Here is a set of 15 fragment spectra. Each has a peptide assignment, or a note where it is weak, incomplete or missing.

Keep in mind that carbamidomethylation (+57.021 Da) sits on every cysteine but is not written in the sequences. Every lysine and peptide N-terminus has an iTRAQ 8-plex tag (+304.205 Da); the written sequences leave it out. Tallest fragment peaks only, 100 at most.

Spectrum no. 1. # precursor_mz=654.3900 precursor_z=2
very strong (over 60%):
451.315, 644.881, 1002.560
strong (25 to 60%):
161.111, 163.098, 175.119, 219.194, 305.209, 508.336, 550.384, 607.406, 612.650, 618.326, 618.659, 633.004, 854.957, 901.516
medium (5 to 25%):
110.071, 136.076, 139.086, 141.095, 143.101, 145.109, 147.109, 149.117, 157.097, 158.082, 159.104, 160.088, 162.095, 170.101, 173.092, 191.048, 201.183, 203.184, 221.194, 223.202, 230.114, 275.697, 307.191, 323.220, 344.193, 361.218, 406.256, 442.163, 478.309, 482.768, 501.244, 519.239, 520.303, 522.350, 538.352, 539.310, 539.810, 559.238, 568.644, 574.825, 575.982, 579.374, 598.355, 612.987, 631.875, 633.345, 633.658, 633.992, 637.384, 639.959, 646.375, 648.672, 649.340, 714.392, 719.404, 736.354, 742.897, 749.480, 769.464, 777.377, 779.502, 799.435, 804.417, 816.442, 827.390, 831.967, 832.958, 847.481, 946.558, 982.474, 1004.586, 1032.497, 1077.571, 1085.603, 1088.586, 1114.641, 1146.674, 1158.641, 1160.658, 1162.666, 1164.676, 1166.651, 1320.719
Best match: TNEVVVSVR selected as M+1 - uncertain
Marked peaks:
mz,ion
175.119,y1
344.193,y3-NH3
361.218,y3
406.256,b1
520.303,b2
644.881,parent-H2O++
649.340,b3
769.464,y7-H2O
847.481,b5
901.516,y8
946.558,b6
1114.641,b8-H2O

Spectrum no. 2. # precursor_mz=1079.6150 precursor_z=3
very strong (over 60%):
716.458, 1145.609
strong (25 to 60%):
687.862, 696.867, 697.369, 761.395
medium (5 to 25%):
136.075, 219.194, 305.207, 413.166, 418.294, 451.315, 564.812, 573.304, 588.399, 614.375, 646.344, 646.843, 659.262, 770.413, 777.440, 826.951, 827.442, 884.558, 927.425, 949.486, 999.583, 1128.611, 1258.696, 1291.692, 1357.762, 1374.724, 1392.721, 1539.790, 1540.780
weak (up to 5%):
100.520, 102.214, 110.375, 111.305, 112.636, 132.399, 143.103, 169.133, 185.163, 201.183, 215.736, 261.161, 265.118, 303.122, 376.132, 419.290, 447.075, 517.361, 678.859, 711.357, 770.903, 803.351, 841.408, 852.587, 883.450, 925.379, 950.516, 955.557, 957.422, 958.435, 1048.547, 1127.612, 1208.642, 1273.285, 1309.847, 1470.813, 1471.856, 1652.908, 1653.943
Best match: IGLQPADEYTFLILVIPVGDYYK selected as M+1 - secure
Bonds covered: 17 of 22
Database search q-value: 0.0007
Protein match: Branched-chain amino acid aminotransferase (PHATRDRAFT_50793, B7FTZ3)
Location: 197-219
Order taken from the database: G2-L3, P5-A6, G19-D20
Marked peaks:
mz,ion
136.075,Imm-Y
265.118,internal-YT
413.166,internal-PADE
418.294,b1
451.315,y1
573.304,y7++
588.399,b3
614.375,y2
716.458,b4
777.440,y3
884.558,b6
949.486,y5
999.583,b7
1048.547,y6
1127.612,y7-H2O
1128.611,b8
1145.609,y7
1258.696,y8
1291.692,b9
1357.762,y9
1374.724,b10-H2O
1392.721,b10
1539.790,b11

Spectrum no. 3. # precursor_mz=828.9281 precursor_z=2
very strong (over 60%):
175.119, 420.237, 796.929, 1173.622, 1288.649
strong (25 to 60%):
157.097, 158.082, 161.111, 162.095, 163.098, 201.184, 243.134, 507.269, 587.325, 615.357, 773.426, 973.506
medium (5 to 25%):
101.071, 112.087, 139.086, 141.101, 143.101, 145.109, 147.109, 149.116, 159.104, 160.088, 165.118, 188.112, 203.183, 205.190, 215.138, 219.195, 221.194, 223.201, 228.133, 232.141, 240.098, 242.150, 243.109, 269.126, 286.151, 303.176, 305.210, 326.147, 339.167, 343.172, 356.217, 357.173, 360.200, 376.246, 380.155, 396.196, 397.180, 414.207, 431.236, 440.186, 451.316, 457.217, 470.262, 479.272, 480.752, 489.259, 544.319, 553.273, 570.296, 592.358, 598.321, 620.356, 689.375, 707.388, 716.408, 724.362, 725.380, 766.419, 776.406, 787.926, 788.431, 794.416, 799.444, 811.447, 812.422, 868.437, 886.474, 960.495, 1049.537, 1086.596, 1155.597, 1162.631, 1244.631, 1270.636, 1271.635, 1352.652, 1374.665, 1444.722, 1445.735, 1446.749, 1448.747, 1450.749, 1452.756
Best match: DSLSSM[+15.9949]TALQQR - secure
Bonds covered: 11 of 11
Protein match: Signal recognition particle subunit SRP72 (PHATRDRAFT_48508, B7G7I1)
Location: 296-307
Termini: one end was not made by the enzyme
Order taken from the database: none
Marked peaks:
mz,ion
101.071,Imm-Q
112.087,Imm-R-NH3
175.119,y1
286.151,y2-NH3
303.176,y2
305.210,whole tag
414.207,y3-NH3
420.237,b1
431.236,y3
479.272,a2
489.259,b2-H2O
507.269,b2
544.319,y4
592.358,a3
615.357,y5
620.356,b3
689.375,b4-H2O
707.388,b4
716.408,y6
766.419,a5
776.406,b5-H2O
794.416,b5
796.929,parent-CH4SO++
799.444,y7-CH4SO
886.474,y8-CH4SO
973.506,y9-CH4SO
1049.537,b8-CH4SO
1086.596,y10-CH4SO
1162.631,b9-CH4SO
1173.622,y11-CH4SO

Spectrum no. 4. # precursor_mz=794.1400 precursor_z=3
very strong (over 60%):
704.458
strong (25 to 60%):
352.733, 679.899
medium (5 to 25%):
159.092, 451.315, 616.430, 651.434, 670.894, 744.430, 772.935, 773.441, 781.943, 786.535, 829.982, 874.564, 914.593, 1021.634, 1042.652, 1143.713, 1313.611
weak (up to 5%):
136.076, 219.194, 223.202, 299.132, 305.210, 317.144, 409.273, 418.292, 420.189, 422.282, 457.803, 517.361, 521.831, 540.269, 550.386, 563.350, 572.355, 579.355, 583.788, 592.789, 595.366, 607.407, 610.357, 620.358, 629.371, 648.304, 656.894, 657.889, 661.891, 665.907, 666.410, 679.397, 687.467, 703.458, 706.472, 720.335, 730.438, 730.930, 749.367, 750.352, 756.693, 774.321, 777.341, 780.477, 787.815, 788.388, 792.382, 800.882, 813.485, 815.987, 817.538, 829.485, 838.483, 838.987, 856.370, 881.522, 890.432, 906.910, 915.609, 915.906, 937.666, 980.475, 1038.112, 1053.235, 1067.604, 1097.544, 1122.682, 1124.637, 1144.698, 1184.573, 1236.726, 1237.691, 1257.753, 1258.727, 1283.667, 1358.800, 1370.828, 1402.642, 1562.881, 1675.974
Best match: LVVAVGAQTNTFGIPGVK selected as M+1 - secure
Bonds covered: 16 of 17
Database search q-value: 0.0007
Protein match: NADH:ubiquinone reductase (non-electrogenic) (PTTT1_LOCUS53510, A0A8J9TFD5)
Location: 279-296
Order taken from the database: G6-A7
Marked peaks:
mz,ion
299.132,internal-TNT-H2O
305.210,whole tag
317.144,internal-TNT
352.733,y4++
409.273,y5++
418.292,b1
420.189,internal-NTFG
451.315,y1
517.361,b2
550.386,y2
607.407,y3
610.357,y9-NH3++
616.430,b3
687.467,b4
704.458,y4
786.535,b5
787.815,parent-H2O+++
817.538,y5
874.564,y6
914.593,b7
1021.634,y7
1042.652,b8
1122.682,y8
1143.713,b9
1236.726,y9
1257.753,b10
1358.800,b11
1562.881,b13
1675.974,b14

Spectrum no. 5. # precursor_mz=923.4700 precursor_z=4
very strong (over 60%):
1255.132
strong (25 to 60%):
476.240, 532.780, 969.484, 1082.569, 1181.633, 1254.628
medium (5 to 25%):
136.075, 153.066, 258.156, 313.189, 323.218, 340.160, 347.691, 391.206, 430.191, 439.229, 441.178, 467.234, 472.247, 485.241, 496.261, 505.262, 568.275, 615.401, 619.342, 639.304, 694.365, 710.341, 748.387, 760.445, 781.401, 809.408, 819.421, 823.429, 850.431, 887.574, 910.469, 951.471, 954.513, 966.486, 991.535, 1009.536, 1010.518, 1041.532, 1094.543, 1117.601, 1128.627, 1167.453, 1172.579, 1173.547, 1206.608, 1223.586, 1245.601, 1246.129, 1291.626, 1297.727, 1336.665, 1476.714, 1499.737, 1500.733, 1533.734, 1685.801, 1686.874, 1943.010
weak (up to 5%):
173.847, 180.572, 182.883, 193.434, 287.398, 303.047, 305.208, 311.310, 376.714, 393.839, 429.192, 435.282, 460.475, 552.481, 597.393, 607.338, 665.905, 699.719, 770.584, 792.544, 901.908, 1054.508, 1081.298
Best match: M[+15.9949]LESSTLVPGGGAVEAALSVYLEQFAETLETR selected as M+2 - probable
Bonds covered: 13 of 31
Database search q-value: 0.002
Protein match: T-complex protein 1 subunit alpha (PTTT1_LOCUS53439, A0A8J9X7J5)
Location: 405-436
Order taken from the database: M1-E3, S5-T6, P9-V20, T28-R32
Marked peaks:
mz,ion
136.075,Imm-Y
258.156,y2-H2O
340.160,internal-PGGGA
439.229,internal-PGGGAV
505.262,internal-VYLE
619.342,y5
694.365,b3
748.387,y6
781.401,b4
819.421,y7
850.431,b5-H2O
951.471,b6-H2O
966.486,y8
969.484,b6
1082.569,b7
1094.543,y9
1181.633,b8
1223.586,y10
1246.129,y24-NH3++
1254.628,y24++
1255.132,y24++ iso1
1336.665,y11
1499.737,y12
1500.733,y12 iso1

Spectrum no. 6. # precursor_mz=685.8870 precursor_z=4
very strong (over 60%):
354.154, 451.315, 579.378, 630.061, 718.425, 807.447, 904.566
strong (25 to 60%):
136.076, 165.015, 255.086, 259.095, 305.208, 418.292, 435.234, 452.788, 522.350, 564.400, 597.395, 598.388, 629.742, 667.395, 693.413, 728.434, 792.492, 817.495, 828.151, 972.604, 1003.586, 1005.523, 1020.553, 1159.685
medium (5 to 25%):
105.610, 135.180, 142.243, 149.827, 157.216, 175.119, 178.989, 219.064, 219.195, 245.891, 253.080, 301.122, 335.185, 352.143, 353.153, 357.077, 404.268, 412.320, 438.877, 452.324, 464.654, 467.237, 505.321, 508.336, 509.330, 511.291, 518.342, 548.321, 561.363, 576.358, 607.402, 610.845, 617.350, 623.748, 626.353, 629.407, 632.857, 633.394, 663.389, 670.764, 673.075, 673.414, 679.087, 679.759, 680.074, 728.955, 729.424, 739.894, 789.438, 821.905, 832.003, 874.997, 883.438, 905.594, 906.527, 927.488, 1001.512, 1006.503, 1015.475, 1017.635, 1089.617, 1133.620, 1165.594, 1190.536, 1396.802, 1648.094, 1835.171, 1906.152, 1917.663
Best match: TVASSGVGGLYN[+0.9840]GIGVSVVGIIPYR - uncertain; alternatively TVASSGVGGLYNGIGVSVVGIIPYR selected as M+1 - outside chance
Protein match: ADP/ATP translocase (PTTT1_LOCUS19544, A0A8J9X2W8)
Location: 162-186
Marked peaks, taking the likeliest candidate:
mz,ion
136.076,Imm-Y
175.119,y1
435.234,y3
505.321,b2
548.321,y4
576.358,b3
663.389,b4
718.425,y6
789.438,b6-H2O
807.447,b6
817.495,y7
906.527,b7
1003.586,y9
1020.553,b9
1159.685,y11

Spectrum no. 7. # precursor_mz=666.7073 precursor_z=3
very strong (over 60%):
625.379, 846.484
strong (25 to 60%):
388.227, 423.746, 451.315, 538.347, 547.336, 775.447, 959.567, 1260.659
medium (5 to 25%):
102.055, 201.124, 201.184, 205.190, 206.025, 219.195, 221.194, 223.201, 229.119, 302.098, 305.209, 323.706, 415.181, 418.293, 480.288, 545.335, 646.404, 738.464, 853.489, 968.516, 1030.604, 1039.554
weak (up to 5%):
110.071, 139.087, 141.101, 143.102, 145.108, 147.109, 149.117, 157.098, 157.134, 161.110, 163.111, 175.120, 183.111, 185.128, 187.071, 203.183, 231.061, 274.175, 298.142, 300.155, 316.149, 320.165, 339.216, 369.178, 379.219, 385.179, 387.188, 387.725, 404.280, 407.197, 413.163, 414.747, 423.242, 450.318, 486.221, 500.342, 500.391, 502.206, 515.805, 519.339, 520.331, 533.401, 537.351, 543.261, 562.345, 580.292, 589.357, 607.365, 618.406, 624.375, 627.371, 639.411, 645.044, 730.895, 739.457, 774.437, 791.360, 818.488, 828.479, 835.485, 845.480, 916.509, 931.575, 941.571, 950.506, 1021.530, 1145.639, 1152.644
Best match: LEVQ[+0.9840]AIADDISSK - secure
Bonds covered: 12 of 12
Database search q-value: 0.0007
Protein match: Cytochrome b6 (petB, A0T0B8)
Location: 12-24
Order taken from the database: none
Marked peaks:
mz,ion
102.055,Imm-E
157.134,internal-AI-CO
183.111,internal-IS-H2O
185.128,internal-AI
187.071,internal-AD
201.124,internal-IS
229.119,internal-EV
231.061,internal-DD
300.155,internal-VQ[+0.9840]A
302.098,internal-ADD
305.209,whole tag
316.149,internal-DIS
415.181,internal-IADD
418.293,b1
451.315,y1
519.339,a2
538.347,y2
547.336,b2
607.365,y3-H2O
618.406,a3
625.379,y3
646.404,b3
738.464,y4
775.447,b4
818.488,a5
828.479,b5-H2O
835.485,y5-H2O
846.484,b5
853.489,y5
931.575,a6
950.506,y6-H2O
959.567,b6
968.516,y6
1030.604,b7
1039.554,y7
1145.639,b8
1152.644,y8
1260.659,b9

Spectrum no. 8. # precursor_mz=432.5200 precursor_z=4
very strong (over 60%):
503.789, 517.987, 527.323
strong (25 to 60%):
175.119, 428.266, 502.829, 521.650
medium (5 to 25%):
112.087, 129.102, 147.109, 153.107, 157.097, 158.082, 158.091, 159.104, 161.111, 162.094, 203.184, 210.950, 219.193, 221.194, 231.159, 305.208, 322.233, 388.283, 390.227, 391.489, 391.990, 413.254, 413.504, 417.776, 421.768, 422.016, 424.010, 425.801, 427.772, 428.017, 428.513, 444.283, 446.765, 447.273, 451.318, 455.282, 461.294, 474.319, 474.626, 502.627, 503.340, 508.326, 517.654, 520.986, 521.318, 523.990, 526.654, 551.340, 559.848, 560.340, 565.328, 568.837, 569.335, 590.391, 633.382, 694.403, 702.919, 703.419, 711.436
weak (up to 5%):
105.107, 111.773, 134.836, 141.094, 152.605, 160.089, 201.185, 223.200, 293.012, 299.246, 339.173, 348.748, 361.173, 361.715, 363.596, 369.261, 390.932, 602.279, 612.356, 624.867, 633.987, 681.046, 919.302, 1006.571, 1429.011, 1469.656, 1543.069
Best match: RFNGLNIKR selected as M+1 - secure
Bonds covered: 8 of 8
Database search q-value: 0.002
Protein match: Small ribosomal subunit protein uS13c (rps13, A0T0J8)
Location: 73-81
Order taken from the database: none
Marked peaks:
mz,ion
112.087,Imm-R-NH3
158.091,y1-NH3
175.119,y1
231.159,b1++
361.715,b3++
390.227,b4++
417.776,y4++
427.772,parent-H2O++++
428.017,parent-NH3++++
428.266,parent-NH3++++ iso1
428.513,parent-NH3++++ iso2
446.765,b5++
474.319,y5++
502.829,y6++
503.789,b6++
517.987,b8+++
551.340,y7-NH3++
559.848,y7++
560.340,b7++
590.391,y2-NH3
624.867,y8-NH3++
633.382,y8++
1006.571,b6

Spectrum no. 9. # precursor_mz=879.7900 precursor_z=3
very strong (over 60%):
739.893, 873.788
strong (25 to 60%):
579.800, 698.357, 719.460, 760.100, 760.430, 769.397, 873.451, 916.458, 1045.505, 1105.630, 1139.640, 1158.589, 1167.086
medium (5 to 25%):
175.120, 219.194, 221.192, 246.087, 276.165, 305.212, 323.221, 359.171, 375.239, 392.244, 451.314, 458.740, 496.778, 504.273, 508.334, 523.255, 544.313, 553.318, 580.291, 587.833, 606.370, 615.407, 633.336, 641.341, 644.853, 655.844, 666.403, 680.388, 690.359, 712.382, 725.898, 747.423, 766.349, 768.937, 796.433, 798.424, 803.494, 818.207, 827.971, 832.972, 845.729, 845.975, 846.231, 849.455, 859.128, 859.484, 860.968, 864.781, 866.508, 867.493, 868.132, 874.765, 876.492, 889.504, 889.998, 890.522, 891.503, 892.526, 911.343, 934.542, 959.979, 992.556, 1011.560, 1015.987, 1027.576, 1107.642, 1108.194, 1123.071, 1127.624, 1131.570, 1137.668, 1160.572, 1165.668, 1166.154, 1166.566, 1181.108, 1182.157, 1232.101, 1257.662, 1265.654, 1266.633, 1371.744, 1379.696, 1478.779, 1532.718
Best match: STIIGDTLCNVLEFAGHEVTR selected as M+1 - secure
Bonds covered: 18 of 20
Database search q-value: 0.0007
Protein match: arginine--tRNA ligase (PHATRDRAFT_36013, B7G052)
Location: 114-134
Order taken from the database: T2-I3, G5-D6
Marked peaks:
mz,ion
175.120,y1
276.165,y2
305.212,whole tag
375.239,y3
392.244,b1
458.740,y8++
504.273,y4
523.255,y9++
579.800,y10++
606.370,b3
641.341,y5
698.357,y6
719.460,b4
769.397,y7
873.451,y15++
873.788,parent-NH3+++
891.503,b6
916.458,y8
992.556,b7
1015.987,y18++
1045.505,y9
1105.630,b8
1123.071,y20++
1131.570,b18++
1158.589,y10
1181.108,b19++
1257.662,y11
1265.654,b9
1379.696,b10
1478.779,b11

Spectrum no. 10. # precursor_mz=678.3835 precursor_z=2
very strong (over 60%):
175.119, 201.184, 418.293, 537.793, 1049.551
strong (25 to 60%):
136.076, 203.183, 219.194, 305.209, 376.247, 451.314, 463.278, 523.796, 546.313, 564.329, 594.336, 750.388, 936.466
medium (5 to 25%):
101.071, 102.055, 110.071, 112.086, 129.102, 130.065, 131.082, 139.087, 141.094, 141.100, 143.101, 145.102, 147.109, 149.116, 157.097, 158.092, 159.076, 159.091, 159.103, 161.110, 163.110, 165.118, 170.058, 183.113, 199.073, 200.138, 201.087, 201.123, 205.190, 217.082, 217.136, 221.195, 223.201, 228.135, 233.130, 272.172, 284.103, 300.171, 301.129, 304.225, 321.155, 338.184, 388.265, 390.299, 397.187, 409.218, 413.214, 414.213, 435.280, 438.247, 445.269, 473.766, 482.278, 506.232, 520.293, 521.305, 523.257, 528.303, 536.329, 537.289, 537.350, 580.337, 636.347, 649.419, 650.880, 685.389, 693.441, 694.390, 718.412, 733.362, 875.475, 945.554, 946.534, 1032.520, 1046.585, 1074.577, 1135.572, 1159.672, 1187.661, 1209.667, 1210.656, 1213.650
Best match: LWNLNAYR selected as M+2 - secure
Bonds covered: 7 of 7
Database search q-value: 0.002
Protein match: JAB1/MPN/MOV34 metalloenzyme domain-containing protein (PHATRDRAFT_19982, B7FXZ2)
Location: 1465-1472
Order taken from the database: none
Marked peaks:
mz,ion
112.086,Imm-R-NH3
136.076,Imm-Y
158.092,y1-NH3
159.091,Imm-W
175.119,y1
321.155,y2-NH3
338.184,y2
390.299,a1
409.218,y3
413.214,internal-NLNA
414.213,internal-WNL
418.293,b1
506.232,y4-NH3
523.257,y4
636.347,y5
718.412,b3
733.362,y6-NH3
750.388,y6
936.466,y7
945.554,b5

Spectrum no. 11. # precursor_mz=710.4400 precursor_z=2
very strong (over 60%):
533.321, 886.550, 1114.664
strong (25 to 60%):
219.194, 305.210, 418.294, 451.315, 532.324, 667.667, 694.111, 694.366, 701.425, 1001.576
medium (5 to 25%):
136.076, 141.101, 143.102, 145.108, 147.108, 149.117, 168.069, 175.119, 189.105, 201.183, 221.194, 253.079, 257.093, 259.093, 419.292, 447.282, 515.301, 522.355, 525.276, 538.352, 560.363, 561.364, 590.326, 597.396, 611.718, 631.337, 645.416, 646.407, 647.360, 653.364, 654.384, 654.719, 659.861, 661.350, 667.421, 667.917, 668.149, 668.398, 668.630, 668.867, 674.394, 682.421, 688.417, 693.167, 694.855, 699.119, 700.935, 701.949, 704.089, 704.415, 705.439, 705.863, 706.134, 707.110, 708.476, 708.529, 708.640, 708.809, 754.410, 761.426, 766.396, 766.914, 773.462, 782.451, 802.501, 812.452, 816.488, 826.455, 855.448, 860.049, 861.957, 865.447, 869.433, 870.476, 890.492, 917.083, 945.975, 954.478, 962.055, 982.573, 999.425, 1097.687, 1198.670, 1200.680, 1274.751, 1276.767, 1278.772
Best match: LDLQLPLFR selected as M+1 - secure
Bonds covered: 6 of 8
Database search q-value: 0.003
Protein match: Uncharacterized protein (PHATRDRAFT_42441, B7FRA8)
Location: 1302-1310
Order taken from the database: Q4-L5, P6-L7
Marked peaks:
mz,ion
175.119,y1
305.210,whole tag
418.294,b1
515.301,y4-NH3
532.324,y4
533.321,b2
646.407,b3
700.935,parent-H2O++
701.425,parent-NH3++
773.462,y6
886.550,y7
1001.576,y8
1097.687,b7

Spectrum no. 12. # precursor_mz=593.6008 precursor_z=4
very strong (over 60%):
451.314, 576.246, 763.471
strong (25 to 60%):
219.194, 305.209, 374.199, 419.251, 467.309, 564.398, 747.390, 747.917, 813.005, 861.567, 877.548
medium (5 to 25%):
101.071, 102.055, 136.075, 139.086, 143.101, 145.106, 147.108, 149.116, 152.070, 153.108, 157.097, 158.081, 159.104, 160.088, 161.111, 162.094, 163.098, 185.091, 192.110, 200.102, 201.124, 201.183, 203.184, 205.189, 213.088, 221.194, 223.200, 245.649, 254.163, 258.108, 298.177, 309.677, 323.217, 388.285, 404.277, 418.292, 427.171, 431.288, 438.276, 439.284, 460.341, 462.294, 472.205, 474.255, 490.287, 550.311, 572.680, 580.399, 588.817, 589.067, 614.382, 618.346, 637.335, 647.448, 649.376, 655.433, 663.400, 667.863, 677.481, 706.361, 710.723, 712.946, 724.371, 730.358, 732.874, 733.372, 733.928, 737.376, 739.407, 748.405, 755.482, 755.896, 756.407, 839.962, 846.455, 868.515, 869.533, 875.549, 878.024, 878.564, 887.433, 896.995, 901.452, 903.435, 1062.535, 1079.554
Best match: NAQEVTDKP[+15.9949]SLIK - favoured
Marked peaks:
mz,ion
101.071,Imm-Q
102.055,Imm-E
305.209,whole tag
419.251,b1
439.284,y5++
451.314,y1
462.294,a2
490.287,b2
564.398,y2
618.346,b3
649.376,internal-TDK
655.433,y6++
677.481,y3
712.946,y7++
730.358,b4-NH3
739.407,b8-NH3++
747.390,b4
747.917,b8++
748.405,internal-DKP[+15.9949]S
763.471,y8++
813.005,y9++
846.455,b5
868.515,y10-H2O++
1062.535,b7

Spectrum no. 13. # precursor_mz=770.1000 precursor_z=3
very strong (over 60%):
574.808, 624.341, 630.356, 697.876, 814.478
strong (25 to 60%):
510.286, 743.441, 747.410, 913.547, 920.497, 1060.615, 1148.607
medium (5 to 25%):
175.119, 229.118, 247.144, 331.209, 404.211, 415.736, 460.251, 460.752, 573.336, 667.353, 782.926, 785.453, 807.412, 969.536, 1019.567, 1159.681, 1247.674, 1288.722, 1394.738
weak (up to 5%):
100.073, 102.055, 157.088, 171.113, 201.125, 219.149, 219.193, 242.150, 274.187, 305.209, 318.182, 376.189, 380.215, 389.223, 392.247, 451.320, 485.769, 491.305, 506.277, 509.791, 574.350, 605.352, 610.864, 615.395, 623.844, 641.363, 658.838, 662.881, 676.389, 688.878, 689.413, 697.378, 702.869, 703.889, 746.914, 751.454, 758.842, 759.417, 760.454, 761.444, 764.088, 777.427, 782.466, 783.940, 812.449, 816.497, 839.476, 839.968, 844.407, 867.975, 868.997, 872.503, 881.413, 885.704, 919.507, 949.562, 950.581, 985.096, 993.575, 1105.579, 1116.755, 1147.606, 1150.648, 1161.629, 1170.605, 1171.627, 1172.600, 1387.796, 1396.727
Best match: SVSNDIVEVFVALGIEGVR selected as M+1 - secure
Bonds covered: 15 of 18
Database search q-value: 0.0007
Protein match: DNA-directed RNA polymerase subunit (PHATRDRAFT_15555, B7G9I2)
Location: 1298-1316
Order taken from the database: V2-D5
Marked peaks:
mz,ion
102.055,Imm-E
171.113,internal-VA
175.119,y1
201.125,internal-DI-CO
219.149,internal-VF-CO
229.118,internal-DI
242.150,internal-ALG
247.144,internal-VF
274.187,y2
318.182,internal-FVA
331.209,y3
376.189,internal-EVF
392.247,b1
460.251,y4
573.336,y5
630.356,y6
743.441,y7
764.088,parent-NH3+++
807.412,b5
814.478,y8
913.547,y9
920.497,b6
1019.567,b7
1060.615,y10
1148.607,b8
1159.681,y11
1247.674,b9
1288.722,y12
1387.796,y13
1394.738,b10

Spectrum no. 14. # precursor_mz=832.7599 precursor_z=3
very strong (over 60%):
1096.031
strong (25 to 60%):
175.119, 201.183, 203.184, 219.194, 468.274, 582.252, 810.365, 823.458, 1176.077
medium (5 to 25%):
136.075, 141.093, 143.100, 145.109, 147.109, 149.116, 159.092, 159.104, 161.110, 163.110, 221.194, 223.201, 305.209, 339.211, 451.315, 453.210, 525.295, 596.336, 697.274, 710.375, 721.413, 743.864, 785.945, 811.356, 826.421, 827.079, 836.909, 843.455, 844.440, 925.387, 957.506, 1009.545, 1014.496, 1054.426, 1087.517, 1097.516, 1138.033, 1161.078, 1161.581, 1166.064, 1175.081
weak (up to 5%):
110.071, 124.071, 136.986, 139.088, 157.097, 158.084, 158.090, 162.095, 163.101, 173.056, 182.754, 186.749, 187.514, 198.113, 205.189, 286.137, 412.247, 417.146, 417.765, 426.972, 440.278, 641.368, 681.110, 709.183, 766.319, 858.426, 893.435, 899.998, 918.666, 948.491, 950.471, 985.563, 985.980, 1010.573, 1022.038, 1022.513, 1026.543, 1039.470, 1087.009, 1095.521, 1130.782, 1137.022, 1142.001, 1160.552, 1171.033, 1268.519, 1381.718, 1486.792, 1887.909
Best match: YGANLWKEDIDEYDR selected as M+1 - secure
Bonds covered: 13 of 14
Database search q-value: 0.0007
Protein match: Phosphoadenosine phosphosulphate reductase domain-containing protein (PHATR_25956, B5Y5U1)
Location: 159-173
Order taken from the database: Y13-D14
Marked peaks:
mz,ion
136.075,Imm-Y
158.090,y1-NH3
159.092,Imm-W
175.119,y1
305.209,whole tag
440.278,a1
453.210,y3
468.274,b1
525.295,b2
582.252,y4
596.336,b3
697.274,y5
710.375,b4
721.413,b7++
743.864,y9++
785.945,b8++
810.365,y6
823.458,b5
826.421,parent-H2O+++
836.909,y10++
843.455,b9++
893.435,y11++
899.998,b10++
925.387,y7
948.491,b11-H2O++
950.471,y12++
957.506,b11++
985.980,y13++
1009.545,b6
1014.496,y14++
1022.038,b12++
1054.426,y8
1161.078,b14++
1161.581,b14++ iso1

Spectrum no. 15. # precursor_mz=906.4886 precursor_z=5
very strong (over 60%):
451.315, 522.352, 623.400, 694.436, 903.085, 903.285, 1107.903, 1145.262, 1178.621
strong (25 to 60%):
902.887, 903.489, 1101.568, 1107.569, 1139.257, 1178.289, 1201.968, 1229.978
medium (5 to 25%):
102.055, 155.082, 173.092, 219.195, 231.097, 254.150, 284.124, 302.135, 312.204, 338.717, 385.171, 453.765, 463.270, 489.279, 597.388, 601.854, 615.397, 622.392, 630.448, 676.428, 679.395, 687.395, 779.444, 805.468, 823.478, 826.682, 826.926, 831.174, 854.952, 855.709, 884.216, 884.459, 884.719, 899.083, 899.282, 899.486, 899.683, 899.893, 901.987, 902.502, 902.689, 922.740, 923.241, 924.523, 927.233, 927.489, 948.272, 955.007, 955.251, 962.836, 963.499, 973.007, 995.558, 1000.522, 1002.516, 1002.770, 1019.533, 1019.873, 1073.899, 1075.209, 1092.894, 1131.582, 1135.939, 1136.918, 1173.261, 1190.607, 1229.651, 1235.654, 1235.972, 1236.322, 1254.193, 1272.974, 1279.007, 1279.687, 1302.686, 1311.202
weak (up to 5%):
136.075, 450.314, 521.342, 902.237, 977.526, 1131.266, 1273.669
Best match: ILVSVQEELIDEFTHSAYQLHELGYTLVATEATAK selected as M+1 - favoured; alternatively ILVSVQ[+0.9840]EELIDEFTHSAYQLHELGYTLVATEATAK - outside chance
Protein match: Carbamoyl phosphate synthase arginine-specific large chain (PHATRDRAFT_24195, B7GEG8)
Location: 1315-1349
Marked peaks, taking the likeliest candidate:
mz,ion
102.055,Imm-E
136.075,Imm-Y
155.082,internal-AT-H2O
173.092,internal-AT
231.097,internal-TE
284.124,internal-ATE-H2O
302.135,internal-ATE
312.204,y3++
338.717,y4-H2O++
451.315,y1
453.765,y6-H2O++
489.279,y7-H2O++
522.352,y2
623.400,y3
630.448,b3
676.428,y4-H2O
694.436,y4
805.468,y5-H2O
823.478,y5
902.689,parent-H2O^5
902.887,parent-NH3^5
903.085,parent-NH3^5 iso1
903.285,parent-NH3^5 iso2
903.489,y22+++
924.523,y6
962.836,b22+++
995.558,y7
1000.522,b23+++
1019.533,b24+++
1019.873,b24+++ iso1
1073.899,b25+++
1107.569,b26+++
1107.903,b26+++ iso1
1145.262,b27+++
1178.289,b28+++
1178.621,b28+++ iso1
1201.968,b29+++
1235.654,y20++

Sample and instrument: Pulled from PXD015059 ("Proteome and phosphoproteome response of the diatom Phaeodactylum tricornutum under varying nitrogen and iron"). Sample origin: Phaeodactylum tricornutum. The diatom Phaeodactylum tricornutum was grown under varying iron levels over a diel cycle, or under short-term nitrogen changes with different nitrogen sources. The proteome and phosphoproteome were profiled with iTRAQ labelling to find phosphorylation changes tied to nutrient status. Enzyme used for proteolysis: trypsin. Instrument used: LTQ Orbitrap Velos.